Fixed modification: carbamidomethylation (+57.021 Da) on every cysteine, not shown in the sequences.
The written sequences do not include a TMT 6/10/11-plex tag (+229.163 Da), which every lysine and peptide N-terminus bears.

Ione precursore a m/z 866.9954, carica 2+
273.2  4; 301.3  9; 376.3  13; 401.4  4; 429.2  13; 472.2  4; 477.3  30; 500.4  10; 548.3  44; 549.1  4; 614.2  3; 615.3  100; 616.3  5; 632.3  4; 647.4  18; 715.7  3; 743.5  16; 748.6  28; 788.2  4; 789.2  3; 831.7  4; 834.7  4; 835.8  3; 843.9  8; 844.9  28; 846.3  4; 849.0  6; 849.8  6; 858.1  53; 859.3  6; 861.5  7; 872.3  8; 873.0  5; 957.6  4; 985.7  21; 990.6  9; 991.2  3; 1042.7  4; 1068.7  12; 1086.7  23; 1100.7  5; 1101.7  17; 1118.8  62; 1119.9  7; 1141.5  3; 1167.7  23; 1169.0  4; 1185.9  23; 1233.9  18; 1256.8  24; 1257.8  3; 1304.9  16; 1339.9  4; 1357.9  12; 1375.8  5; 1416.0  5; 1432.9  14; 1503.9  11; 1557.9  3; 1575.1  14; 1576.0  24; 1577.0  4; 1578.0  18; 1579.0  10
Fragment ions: 376.3 = y1+, 477.3 = y2+, 548.3 = y3+, 647.4 = y4+, 748.6 = y5+, 990.6 = y7+, 1118.8 = y8+, 1233.9 = y9+, 1304.9 = y10+, 1432.9 = y11+, 301.3 = b1+, 429.2 = b2+, 500.4 = b3+, 615.3 = b4+, 743.5 = b5+, 985.7 = b7+, 1086.7 = b8+, 1256.8 = b10+, 1357.9 = b11+, 1100.7 = y8-H2O+, 1101.7 = y8-NH3+, 1068.7 = b8-H2O+, 1167.7 = b9-H2O+, 1339.9 = b11-H2O+, 273.2 = a1+, 401.4 = a2+, 957.6 = a7+, 858.1 = prec-H2O++, 616.3 = b4+ M+1, 1119.9 = y8+ M+1, 1257.8 = b10+ M+1
Proposed peptide: AQADQELTVATK
Confidence: 99%
Formula: C69[13C]8H131N17[15N]2O25
Explained intensity: 72%
Bond coverage: 10 of 11
From protein: Cilia- and flagella-associated protein 43 (PAPYR_3957, A0ABQ8UL20)
Residues: 1601-1612
Residues whose order the peaks leave open: E6-L7

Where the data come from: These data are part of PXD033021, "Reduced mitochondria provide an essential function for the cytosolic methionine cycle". Sampled organism(s): Paratrimastix pyriformis. The enzyme used for digestion was trypsin. Recorded with CID fragmentation (instrument: Orbitrap Fusion). Expect fragment mass errors of up to 0.5 m/z.